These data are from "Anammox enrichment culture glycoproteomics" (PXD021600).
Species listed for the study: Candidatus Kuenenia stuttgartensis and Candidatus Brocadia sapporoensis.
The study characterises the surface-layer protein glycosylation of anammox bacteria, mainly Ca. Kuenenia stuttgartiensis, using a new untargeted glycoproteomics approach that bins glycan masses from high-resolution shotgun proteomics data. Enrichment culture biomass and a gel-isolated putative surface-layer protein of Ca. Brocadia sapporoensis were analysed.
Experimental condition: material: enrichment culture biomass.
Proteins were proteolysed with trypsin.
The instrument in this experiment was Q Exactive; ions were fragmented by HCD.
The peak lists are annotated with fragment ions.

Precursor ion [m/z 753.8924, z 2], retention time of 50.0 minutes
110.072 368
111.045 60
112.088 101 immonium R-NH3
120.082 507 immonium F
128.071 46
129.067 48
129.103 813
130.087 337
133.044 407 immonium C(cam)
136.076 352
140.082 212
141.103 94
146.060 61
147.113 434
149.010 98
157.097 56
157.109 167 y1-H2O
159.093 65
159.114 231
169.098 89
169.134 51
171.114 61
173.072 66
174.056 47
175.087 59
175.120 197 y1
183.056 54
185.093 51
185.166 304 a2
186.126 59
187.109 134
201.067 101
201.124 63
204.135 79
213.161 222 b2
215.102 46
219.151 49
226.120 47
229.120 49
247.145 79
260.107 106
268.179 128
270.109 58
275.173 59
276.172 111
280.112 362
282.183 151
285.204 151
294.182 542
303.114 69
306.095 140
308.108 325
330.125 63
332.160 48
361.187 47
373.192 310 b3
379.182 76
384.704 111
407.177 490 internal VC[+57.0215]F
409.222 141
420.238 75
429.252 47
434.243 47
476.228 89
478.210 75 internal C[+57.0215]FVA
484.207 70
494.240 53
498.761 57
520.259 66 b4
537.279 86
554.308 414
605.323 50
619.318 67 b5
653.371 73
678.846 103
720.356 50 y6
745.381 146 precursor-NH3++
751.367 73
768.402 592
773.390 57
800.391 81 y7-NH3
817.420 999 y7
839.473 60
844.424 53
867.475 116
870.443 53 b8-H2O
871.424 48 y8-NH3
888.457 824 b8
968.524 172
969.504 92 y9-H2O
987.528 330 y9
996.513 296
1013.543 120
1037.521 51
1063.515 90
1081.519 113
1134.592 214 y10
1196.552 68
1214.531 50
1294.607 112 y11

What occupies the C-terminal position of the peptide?
That is arginine (R).

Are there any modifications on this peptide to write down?
Yes, carbamidomethylation on C3.

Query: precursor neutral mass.
1505.770 Da, obtained as 2 × (m/z − 1.00728).

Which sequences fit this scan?
IVC[+57.0215]FVAPTTTNQR
Confidence: 0.99
Other possibilities: none close

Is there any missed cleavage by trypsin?
No.

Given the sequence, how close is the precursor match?
Taking 753.8903 as the calculated m/z, the error equals +2.8 ppm.

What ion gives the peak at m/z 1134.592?
The peak at m/z 1134.592 comes from y10, that is, the last 10 residues (FVAPTTTNQR), charge 1+.